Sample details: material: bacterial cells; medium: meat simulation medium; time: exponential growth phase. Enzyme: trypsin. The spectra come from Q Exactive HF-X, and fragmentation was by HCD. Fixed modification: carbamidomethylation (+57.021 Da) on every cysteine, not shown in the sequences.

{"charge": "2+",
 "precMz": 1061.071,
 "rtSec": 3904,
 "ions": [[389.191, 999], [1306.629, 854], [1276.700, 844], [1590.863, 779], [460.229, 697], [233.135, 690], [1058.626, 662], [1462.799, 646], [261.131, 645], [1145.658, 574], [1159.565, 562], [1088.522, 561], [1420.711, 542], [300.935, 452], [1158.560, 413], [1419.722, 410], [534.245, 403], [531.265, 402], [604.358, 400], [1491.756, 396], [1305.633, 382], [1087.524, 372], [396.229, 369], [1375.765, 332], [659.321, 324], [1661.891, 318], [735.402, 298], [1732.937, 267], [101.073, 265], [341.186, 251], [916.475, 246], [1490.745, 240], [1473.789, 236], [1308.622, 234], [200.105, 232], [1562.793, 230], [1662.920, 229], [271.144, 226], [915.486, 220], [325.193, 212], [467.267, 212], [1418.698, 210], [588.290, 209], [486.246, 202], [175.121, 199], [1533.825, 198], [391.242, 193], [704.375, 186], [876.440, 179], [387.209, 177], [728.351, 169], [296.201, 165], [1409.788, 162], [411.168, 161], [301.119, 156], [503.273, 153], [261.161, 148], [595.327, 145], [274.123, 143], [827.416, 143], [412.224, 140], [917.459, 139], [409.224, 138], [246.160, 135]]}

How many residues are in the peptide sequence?
Residues: 20.

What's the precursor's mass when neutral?
A neutral mass of 2120.127 Da follows from (m/z − 1.00728) × 2.

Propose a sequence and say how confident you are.
M[+15.9949]IQAAGASVMSPLLMNVMLK
How sure: 0.99

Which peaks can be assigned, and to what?
391.24 y3 +MLK, 604.36 y5 +NV, 735.40 y6 +M, 1058.63 y9 +PLL, 1145.66 y10 +S, 1276.70 y11 +M, 1375.77 y12 +V, 1462.80 y13 +S, 1533.83 y14 +A, 1590.86 y15 +G, 1661.89 y16 +A, 1732.94 y17 +A, 261.13 b2 +M[+15.9949]I, 389.19 b3 +Q, 460.23 b4 +A, 531.27 b5 +A, 588.29 b6 +G, 659.32 b7 +A, 325.19 b3-CH4SO, 396.23 b4-CH4SO, 467.27 b5-CH4SO, 595.33 b7-CH4SO, 728.35 b8-H2O, 827.42 b9-H2O, 233.14 a2, 503.27 a5, 200.11 internal-QA, 271.14 internal-QAA, 101.07 imm Q

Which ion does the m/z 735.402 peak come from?
m/z 735.402: y6, the last 6 residues (MNVMLK), charge 1+.

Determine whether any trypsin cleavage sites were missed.
Missed sites: 0.

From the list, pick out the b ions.
b2, b3, b4, b5, b6 and b7.